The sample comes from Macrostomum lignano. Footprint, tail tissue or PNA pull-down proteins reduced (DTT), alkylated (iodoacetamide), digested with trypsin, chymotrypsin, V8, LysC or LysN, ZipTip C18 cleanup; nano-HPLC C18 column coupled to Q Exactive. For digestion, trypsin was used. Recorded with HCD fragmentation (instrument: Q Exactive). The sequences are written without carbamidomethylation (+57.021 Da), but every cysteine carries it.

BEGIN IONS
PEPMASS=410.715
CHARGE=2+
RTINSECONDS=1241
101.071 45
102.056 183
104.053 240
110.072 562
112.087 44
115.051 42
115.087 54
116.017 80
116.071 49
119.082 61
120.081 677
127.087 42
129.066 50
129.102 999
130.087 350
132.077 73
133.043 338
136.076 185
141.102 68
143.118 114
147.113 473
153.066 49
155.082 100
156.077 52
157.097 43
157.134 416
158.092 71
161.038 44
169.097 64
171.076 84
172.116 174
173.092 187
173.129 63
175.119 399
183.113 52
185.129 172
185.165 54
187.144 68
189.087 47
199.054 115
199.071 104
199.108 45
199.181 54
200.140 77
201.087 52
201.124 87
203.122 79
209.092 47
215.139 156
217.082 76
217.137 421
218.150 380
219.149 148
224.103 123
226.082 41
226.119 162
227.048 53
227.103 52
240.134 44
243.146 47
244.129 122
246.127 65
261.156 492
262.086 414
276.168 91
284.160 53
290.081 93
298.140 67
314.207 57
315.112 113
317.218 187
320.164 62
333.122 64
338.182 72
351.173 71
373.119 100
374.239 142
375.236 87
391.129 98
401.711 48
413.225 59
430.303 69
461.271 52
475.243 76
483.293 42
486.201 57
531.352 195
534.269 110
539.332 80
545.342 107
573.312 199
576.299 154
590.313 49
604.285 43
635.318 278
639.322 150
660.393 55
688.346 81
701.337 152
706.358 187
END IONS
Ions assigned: 147.113 y1 | 218.150 y2 | 317.218 y3 | 430.303 y4 | 531.352 y5 | 660.393 y6 | 290.081 b2 | 391.129 b3 | 129.102 y1-H2O | 130.087 y1-NH3 | 200.140 y2-H2O | 201.124 y2-NH3 | 373.119 b3-H2O | 486.201 b4-H2O | 133.043 a1 | 262.086 a2 | 401.711 prec-H2O^2 | 314.207 int. TLV | 102.056 imm E
Possible sequences: {"CETLVAK": "high"}
Mods: only the fixed ones | Formula: C34H61N9O12S | Backbone bonds with an ion: 6 of 6 | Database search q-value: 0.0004 | Measured neutral mass: 819.415 Da